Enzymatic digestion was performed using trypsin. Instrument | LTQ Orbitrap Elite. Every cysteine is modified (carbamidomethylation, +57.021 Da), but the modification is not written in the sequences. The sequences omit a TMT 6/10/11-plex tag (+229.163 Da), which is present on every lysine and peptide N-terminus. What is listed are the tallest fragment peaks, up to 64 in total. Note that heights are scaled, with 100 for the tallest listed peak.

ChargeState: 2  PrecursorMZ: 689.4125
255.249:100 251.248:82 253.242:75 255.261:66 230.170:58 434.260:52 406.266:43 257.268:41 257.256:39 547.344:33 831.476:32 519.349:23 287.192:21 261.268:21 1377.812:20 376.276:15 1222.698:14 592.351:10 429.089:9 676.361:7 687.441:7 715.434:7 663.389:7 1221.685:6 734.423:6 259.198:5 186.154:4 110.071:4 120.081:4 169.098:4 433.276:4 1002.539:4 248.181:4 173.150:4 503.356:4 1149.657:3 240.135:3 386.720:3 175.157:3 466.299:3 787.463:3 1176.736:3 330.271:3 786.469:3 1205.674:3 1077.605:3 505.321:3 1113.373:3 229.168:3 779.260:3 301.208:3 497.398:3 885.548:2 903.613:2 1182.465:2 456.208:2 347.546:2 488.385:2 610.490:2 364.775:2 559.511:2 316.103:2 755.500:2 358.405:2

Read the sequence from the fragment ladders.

Precursor at m/z 689.4125 and 2+, hence neutral mass 1376.810 Da.

y series, read from the C-terminus, starting from water plus a proton (19.018):
y1 376.276: +357.258 = K(+229.16)
y2 505.321: +129.045 = E
y3 592.351: +87.030 = S
y4 663.389: +71.038 = A
y5 734.423: +71.034 = A
y6 831.476: +97.053 = P
The gap from the last y ion to the whole peptide (MH+) is 546.34, which corresponds to a stretch that the mass alone does not identify

b series (read from the N-terminus; start 1.007, a proton):
b1 287.192: +286.185 = G with the terminal +229.16
b2 434.260: +147.068 = F
b3 547.344: +113.084 = L/I
b5 715.434: +168.090 = possibly A + P
b6 786.469: +71.035 = A
b8 1002.539: +216.070 = possibly D + T, or E + S
Going from the last b ion to the whole peptide (MH+ minus water): 357.27 = K(+229.16)

The peptide in the match is GFLPAASEK, at 1376.807 Da by calculation. These steps cannot tell L from I.

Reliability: very strong, 99%
Explained peaks:
m/z 376.28: y1
m/z 505.32: y2
m/z 592.35: y3
m/z 663.39: y4
m/z 734.42: y5
m/z 831.48: y6
m/z 287.19: b1
m/z 434.26: b2
m/z 547.34: b3
m/z 715.43: b5
m/z 786.47: b6
m/z 1002.54: b8
m/z 259.20: a1
m/z 406.27: a2
m/z 519.35: a3
m/z 687.44: a5
m/z 1377.81: precursor
m/z 240.14: PAA internal
m/z 456.21: PAASE internal
m/z 120.08: immonium F
m/z 230.17: whole tag